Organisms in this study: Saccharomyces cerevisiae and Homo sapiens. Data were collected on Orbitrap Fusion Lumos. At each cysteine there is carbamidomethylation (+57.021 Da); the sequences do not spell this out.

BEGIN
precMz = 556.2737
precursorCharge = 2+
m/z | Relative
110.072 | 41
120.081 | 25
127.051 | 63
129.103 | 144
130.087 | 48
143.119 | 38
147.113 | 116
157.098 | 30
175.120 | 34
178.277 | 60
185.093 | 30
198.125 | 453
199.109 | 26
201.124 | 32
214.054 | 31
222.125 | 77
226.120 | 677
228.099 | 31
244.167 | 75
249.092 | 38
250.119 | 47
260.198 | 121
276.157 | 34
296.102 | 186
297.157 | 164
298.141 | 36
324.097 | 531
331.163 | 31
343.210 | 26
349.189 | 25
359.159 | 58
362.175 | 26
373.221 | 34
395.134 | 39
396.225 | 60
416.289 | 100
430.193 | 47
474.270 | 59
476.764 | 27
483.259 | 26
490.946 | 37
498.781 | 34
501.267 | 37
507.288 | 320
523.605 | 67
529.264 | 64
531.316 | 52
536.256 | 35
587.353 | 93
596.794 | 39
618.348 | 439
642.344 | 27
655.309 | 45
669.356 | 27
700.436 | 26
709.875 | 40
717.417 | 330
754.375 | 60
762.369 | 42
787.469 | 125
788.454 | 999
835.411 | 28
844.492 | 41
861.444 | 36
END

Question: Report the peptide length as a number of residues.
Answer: The peptide has 10 residues.

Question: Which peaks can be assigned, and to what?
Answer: 147.11 -> y1 +K, 260.20 -> y2 +L, 717.42 -> y6, 788.45 -> y7 +A, 157.10 -> b2 +GV, 324.10 -> b3 +S(ph), 395.13 -> b4 +A, 130.09 -> y1-NH3, 226.12 -> b3-H3PO4, 297.16 -> b4-H3PO4, 754.38 -> b8-H3PO4, 129.10 -> a2, 296.10 -> a3, 507.29 -> precursor-H3PO4++

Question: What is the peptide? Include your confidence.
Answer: GVS(ph)ALQSELK 98%

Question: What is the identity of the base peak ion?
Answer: The annotation at m/z 788.454 is y7, which stands for the last 7 residues (ALQSELK), charge 1+.

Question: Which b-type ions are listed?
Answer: b2, b3 and b4.

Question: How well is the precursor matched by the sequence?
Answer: theoretical_mz=556.2734; error=+0.6 ppm.

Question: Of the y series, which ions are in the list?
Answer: y1, y2, y6 and y7.